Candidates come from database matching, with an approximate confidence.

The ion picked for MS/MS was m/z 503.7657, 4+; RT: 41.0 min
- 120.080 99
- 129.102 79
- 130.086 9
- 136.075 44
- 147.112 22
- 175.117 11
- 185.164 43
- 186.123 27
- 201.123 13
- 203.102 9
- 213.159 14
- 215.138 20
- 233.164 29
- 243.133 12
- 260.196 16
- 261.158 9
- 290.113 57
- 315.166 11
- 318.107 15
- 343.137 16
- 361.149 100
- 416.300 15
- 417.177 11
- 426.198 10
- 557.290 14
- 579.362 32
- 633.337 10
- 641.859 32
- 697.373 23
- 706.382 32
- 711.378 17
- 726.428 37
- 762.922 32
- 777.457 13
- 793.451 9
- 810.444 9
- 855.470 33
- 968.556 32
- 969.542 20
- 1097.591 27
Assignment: AD[-18.0106]GYVLEGKELEFYLRK
Match confidence: 0.80
Neutral mass: 2011.034 Da
Ions assigned:
- 120.080: imm. F
- 129.102: y(1)-H2O
- 130.086: y(1)-NH3
- 136.075: imm. Y
- 147.112: y(1)
- 185.164: int VL-CO
- 186.123: int GK
- 213.159: int VL
- 215.138: int LE-CO
- 243.133: int LE
- 315.166: int EGK
- 318.107: int D[-18.0106]GY
- 416.300: y(3)
- 417.177: int D[-18.0106]GYV
- 579.362: y(4)
- 633.337: y(10)-NH3++
- 641.859: y(10)++
- 697.373: y(11)-H2O++
- 706.382: y(11)++
- 726.428: y(5)
- 762.922: y(12)++
- 855.470: y(6)
- 968.556: y(7)
- 1097.591: y(8)

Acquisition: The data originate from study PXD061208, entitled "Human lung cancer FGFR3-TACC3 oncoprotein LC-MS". In terms of species, the sample is from Homo sapiens. Sample details: strain: A549; material: cell lysate immunoprecipitate; genotype: FGFR3 overexpression; extract: anti-FLAG immunoprecipitation. Cleavage enzyme: trypsin. Acquired on Orbitrap Exploris 480 with HCD.